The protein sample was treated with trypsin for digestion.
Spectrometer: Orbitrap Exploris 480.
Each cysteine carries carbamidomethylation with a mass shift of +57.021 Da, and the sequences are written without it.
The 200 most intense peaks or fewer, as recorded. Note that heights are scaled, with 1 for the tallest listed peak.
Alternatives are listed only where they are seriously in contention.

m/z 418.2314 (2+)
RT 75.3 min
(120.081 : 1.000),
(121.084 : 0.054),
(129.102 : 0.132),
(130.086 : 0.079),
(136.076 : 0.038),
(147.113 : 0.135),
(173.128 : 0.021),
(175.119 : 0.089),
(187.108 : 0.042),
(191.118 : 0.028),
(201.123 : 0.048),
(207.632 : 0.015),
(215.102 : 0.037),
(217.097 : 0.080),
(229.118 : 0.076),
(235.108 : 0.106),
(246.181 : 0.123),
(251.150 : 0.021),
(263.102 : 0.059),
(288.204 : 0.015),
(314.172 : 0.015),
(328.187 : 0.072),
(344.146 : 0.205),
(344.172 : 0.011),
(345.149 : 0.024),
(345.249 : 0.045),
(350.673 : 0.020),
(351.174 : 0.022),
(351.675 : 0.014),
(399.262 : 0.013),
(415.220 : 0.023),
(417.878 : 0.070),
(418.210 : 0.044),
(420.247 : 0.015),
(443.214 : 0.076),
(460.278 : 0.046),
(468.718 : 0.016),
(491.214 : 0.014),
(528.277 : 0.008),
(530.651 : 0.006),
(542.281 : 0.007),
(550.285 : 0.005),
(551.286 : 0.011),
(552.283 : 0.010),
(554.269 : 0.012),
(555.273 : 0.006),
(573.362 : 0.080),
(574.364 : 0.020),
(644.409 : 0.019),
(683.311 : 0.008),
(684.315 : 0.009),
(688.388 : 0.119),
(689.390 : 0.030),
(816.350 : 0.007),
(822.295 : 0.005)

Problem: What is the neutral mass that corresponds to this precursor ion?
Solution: 834.448 Da. Working: subtract the proton mass 1.00728 from the m/z, then multiply by 2.

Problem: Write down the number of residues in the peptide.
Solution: Number of residues: 7.

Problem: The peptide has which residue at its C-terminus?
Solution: Residue: lysine (K).

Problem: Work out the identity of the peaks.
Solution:
147.113: y1 +K
246.181: y2 +V
345.249: y3 +V
460.278: y4 +D
573.362: y5 +L
688.388: y6 +D
263.102: b2 +FD
491.214: b4 +LD
129.102: y1-H2O
130.086: y1-NH3
235.108: a2
187.108: DV-CO internal
201.123: DL-CO internal
215.102: DV internal
229.118: DL internal
314.172: DVV internal
328.187: LDV internal
344.146: DLD internal
443.214: DLDV internal
120.081: F immonium
121.084: F immonium 13C
345.149: DLD internal 13C
574.364: y5 13C
689.390: y6 13C

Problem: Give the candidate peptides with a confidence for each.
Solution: FDLDVVK
Confidence in the match: 99%

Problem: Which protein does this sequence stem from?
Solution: Splicing factor 3A subunit 1 (SF3A1, Q15459, Homo sapiens), residues 162 to 168 (shared; other genes: 2).

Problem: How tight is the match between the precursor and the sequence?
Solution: -0.6 ppm, based on a calculated m/z of 418.2316.